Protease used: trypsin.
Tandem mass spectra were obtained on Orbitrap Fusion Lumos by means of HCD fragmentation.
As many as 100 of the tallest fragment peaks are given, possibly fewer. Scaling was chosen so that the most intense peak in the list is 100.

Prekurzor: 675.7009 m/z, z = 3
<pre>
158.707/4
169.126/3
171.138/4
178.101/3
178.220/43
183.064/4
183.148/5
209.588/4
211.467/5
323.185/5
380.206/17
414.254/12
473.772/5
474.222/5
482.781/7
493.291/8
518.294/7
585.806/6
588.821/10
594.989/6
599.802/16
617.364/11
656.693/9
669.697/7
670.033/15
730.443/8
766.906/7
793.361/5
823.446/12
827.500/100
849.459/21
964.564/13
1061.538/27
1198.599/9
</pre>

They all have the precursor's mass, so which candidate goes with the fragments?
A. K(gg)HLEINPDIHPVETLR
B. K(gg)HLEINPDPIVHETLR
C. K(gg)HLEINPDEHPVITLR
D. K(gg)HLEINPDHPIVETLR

Answer: D
How many b and y ions does each candidate match? 11 for A, 10 for B, 9 for C and 16 for D.

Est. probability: 99%
Peak labels:
b2 380.206
y7^2+ 414.254
y8-H2O^2+ 473.772
y8^2+ 482.781
b3 493.291
y4 518.294
y10^2+ 588.821
y15^3+ 594.989
b9^2+ 599.802
y5 617.364
prec-H2O^3+ 669.697
prec-NH3^3+ 670.033
y6 730.443
y13^2+ 766.906
y14^2+ 823.446
y7 827.500
b6 849.459
y8 964.564
b8 1061.538
b9 1198.599